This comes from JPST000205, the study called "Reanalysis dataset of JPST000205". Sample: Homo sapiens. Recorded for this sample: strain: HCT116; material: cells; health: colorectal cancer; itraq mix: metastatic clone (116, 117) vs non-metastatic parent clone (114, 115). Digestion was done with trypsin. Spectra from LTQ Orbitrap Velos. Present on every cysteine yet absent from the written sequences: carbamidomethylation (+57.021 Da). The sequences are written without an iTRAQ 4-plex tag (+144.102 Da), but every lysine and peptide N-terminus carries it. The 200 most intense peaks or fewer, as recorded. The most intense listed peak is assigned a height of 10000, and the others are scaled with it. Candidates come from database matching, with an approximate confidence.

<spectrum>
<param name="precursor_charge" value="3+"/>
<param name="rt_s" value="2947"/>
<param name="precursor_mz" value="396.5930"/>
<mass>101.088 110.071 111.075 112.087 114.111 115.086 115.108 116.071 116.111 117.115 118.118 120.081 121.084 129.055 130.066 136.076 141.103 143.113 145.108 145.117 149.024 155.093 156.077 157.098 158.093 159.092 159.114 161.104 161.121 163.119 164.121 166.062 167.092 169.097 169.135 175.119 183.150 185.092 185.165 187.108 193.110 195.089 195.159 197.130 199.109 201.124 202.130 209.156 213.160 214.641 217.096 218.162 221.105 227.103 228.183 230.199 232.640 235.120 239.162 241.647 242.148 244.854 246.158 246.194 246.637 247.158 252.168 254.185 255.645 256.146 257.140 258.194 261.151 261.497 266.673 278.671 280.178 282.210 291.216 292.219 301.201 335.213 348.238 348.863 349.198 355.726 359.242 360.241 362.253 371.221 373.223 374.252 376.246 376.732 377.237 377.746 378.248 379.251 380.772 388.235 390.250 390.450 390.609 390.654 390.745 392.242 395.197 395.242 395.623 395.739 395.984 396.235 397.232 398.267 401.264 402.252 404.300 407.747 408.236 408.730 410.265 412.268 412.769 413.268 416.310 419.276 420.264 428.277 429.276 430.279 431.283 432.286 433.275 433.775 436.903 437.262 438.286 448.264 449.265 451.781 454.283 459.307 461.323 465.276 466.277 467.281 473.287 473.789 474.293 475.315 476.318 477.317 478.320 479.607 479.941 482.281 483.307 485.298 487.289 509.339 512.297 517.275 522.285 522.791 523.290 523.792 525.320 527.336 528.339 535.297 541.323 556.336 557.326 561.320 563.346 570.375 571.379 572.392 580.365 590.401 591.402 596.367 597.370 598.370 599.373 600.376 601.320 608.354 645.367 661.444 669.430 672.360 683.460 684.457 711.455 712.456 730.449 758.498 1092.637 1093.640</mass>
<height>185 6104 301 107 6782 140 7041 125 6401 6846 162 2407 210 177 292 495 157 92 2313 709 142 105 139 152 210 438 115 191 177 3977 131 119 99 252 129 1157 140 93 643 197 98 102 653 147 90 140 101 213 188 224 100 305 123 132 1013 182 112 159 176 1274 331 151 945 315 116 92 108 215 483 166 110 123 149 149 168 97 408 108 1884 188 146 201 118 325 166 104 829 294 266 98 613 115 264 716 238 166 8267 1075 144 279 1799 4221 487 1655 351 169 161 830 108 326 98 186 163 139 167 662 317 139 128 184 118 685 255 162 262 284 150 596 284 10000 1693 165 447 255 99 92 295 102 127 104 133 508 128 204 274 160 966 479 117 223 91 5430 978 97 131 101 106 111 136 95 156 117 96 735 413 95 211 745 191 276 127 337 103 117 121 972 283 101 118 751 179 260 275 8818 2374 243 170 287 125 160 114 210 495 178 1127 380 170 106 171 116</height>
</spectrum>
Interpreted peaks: 114.111 = reporter, 115.108 = reporter, 116.111 = reporter, 117.115 = reporter, 118.118 = reporter M+1, 141.103 = AP-28 internal, 159.114 = VS-28 internal, 169.097 = AP internal, 185.165 = LV-28 internal, 187.108 = VS internal, 213.160 = LV internal, 218.162 = a1, 239.162 = y3^2+, 246.158 = b1, 247.158 = b1 M+1, 291.216 = y1, 292.219 = y1 M+1, 359.242 = b2, 360.241 = y2-18, 378.248 = y2, 379.251 = y2 M+1, 412.268 = b3-18, 413.268 = b3-18 M+1, 430.279 = b3, 431.283 = b3 M+1, 432.286 = b3 M+2, 459.307 = y3-18, 477.317 = y3, 478.320 = y3 M+1, 527.336 = b4, 528.339 = b4 M+1, 570.375 = a5, 571.379 = a5 M+1, 572.392 = y4-18, 580.365 = b5-18, 590.401 = y4, 591.402 = y4 M+1, 598.370 = b5, 599.373 = b5 M+1, 600.376 = b5 M+2, 661.444 = y5, 683.460 = a6, 711.455 = b6, 712.456 = b6 M+1, 758.498 = y6
Peptide call: TIAPALVSK
Est. probability: 99%
Close rivals: none found
Modifications: only the fixed ones
Calculated mass: 1186.7529 Da
Intensity explained: 58%
Backbone bonds with an ion: 8 of 8
Source protein: Alpha-enolase (ENO1, P06733)
Protein positions: 72-80
Taxon: Homo sapiens
Precursor neutral mass: 1186.757 Da